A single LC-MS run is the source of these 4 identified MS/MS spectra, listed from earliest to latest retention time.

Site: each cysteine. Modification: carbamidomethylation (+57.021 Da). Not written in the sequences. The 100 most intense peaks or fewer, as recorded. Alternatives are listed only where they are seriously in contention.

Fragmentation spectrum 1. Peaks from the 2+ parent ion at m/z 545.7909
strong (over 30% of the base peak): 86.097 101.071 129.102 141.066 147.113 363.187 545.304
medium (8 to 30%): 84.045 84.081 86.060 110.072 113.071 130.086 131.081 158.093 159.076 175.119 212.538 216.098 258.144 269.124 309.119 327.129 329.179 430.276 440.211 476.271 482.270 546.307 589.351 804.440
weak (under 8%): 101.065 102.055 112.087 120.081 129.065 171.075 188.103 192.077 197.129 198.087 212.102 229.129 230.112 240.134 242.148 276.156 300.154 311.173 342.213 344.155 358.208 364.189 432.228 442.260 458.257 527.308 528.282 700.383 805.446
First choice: GTQSQLISEK
Conf.: 0.99
Explained peaks: 84.045 (E-18 immonium); 84.081 (K-17 immonium); 86.097 (L/I immonium); 101.071 (Q immonium); 102.055 (E immonium); 129.102 (y1-18); 130.086 (y1-17); 131.081 (a2); 141.066 (b2-18); 147.113 (y1); 159.076 (b2); 258.144 (y2-18); 269.124 (b3-18); 276.156 (y2); 311.173 (int(SQL-18)); 329.179 (int(SQL)); 344.155 (int(QSQ)); 363.187 (y3); 364.189 (y3 13C); 458.257 (y4-18); 476.271 (y4); 589.351 (y5); 700.383 (y6-17); 804.440 (y7); 805.446 (y7 13C)

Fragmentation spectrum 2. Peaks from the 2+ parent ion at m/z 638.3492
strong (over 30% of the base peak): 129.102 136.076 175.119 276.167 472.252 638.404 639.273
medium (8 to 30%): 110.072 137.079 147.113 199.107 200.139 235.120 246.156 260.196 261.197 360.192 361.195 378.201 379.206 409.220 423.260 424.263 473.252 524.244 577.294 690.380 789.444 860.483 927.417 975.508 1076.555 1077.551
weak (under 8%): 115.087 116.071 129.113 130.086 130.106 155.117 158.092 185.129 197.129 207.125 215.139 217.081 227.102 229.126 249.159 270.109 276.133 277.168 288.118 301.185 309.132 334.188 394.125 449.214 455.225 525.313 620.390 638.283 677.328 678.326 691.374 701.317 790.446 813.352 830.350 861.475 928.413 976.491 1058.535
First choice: AKTDAVISVDTR
Conf.: 0.99
Explained peaks: 129.113 (R immonium); 158.092 (y1-17); 175.119 (y1); 200.139 (b2); 270.109 (int(TDA-18)); 276.167 (y2); 277.168 (y2 13C); 288.118 (int(TDA)); 301.185 (b3); 472.252 (y4-18); 473.252 (y4-18 13C); 577.294 (y5); 690.380 (y6); 789.444 (y7); 790.446 (y7 13C); 860.483 (y8); 975.508 (y9); 1058.535 (y10-18); 1076.555 (y10); 1077.551 (y10 13C)

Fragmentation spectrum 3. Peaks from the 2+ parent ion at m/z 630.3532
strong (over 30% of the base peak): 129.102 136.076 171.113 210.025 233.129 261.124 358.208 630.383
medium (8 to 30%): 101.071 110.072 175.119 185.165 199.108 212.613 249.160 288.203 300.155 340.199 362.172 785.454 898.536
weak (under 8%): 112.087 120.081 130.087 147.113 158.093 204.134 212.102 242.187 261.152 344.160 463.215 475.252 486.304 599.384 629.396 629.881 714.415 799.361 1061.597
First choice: TPYIADLKPGGK
Conf.: 0.99
Explained peaks: 129.102 (y1-18); 130.087 (y1-17); 136.076 (Y immonium); 147.113 (y1); 171.113 (a2); 199.108 (b2); 204.134 (y2); 212.102 (int(PGG)); 233.129 (int(PY-28)); 242.187 (int(LK)); 261.124 (int(PY)); 300.155 (int(IAD)); 340.199 (y4-18); 344.160 (b3-18); 358.208 (y4); 362.172 (b3); 475.252 (b4); 486.304 (y5); 599.384 (y6); 714.415 (y7); 785.454 (y8); 898.536 (y9); 1061.597 (y10)

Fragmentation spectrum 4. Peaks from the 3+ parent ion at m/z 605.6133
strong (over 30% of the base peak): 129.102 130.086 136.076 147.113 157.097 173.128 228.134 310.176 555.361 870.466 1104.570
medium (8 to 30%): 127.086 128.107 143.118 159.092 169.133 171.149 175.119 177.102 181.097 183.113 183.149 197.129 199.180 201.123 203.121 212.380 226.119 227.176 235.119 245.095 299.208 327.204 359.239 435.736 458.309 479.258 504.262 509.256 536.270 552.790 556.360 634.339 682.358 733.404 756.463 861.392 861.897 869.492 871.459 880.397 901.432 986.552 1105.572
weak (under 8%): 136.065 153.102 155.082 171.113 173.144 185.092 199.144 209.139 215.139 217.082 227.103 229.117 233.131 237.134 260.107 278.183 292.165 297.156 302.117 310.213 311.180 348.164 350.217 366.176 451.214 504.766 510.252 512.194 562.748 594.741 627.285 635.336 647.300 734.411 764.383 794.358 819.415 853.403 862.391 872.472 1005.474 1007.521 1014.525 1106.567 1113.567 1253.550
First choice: FGPM(ox)ITM(ox)ADHMQIYK
Conf.: 0.90
Explained peaks: 129.102 (y1-18); 130.086 (y1-17); 136.076 (Y immonium); 147.113 (y1); 177.102 (a2); 292.165 (y2-18); 310.176 (y2); 311.180 (y2 13C); 627.285 (y10^2); 682.358 (y5); 819.415 (y6); 1005.474 (y8); 1253.550 (y10)

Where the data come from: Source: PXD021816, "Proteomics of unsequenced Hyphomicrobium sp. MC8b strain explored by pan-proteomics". The sample was taken from Hyphomicrobium sp. MC8b. Sample conditions: strain: MC8b; material: cells; medium: mineral minimal medium; time: exponential phase; genome: PRJEB40967. Protein digestion was performed with trypsin. Mass spectrometer used: Q Exactive HF.